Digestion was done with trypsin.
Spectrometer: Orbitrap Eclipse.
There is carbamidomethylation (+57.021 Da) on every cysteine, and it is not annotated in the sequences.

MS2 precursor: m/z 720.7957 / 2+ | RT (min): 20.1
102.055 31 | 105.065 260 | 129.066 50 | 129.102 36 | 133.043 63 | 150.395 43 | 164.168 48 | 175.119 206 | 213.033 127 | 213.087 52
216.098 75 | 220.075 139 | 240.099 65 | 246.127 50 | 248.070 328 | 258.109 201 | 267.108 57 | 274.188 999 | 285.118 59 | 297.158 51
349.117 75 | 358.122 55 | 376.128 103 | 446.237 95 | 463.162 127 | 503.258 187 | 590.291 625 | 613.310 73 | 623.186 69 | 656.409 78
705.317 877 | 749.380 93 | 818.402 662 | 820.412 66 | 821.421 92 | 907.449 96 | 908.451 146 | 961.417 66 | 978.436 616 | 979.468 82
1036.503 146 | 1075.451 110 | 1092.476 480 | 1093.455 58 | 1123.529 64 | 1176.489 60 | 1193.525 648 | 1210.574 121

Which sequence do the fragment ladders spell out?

The precursor, m/z 720.7957 with charge state 2+, has neutral mass 1439.577 Da.

From a start of water plus a proton (19.018), the y ions read from the C-terminal end:
y1 175.119: +156.101 = R
y2 274.188: +99.069 = V
y4 446.237: +172.049 = a gap that could be D + G
y5 503.258: +57.021 = G
y6 590.291: +87.033 = S
y7 705.317: +115.026 = D
y8 818.402: +113.085 = L/I
y9 978.436: +160.034 = C(+57.02)
y10 1092.476: +114.040 = N
y11 1193.525: +101.049 = T
Interval from the last y ion to the full peptide (MH+): 247.06 = a gap that could be C(+57.02) + S

Series: b; read from: N-terminus; start: a proton (1.007):
b2 248.070: +247.063 = a gap that could be C(+57.02) + S
b3 349.117: +101.047 = T
b4 463.162: +114.045 = N
b5 623.186: +160.024 = C(+57.02)

What the steps support is [247.063 Da]TNCLDSG[172.049 Da]VR; they leave the rest open. Mass does not tell L from I, so L stands for either.

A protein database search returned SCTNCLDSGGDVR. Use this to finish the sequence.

SC(cam) weighs 247.063, for the gap of 247.063.
GD weighs 172.048, for the gap of 172.049.
Total: 1439.577 Da calculated, 1439.577 Da from the precursor.

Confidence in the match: 99%
Peak annotations: 133.043 = Imm-C(cam) | 175.119 = y1 | 216.098 = int. TN | 220.075 = a2 | 248.070 = b2 | 274.188 = y2 | 349.117 = b3 | 376.128 = int. CTN | 446.237 = y4 | 463.162 = b4 | 503.258 = y5 | 590.291 = y6 | 623.186 = b5 | 705.317 = y7 | 818.402 = y8 | 978.436 = y9 | 1075.451 = y10-NH3 | 1092.476 = y10 | 1176.489 = y11-NH3 | 1193.525 = y11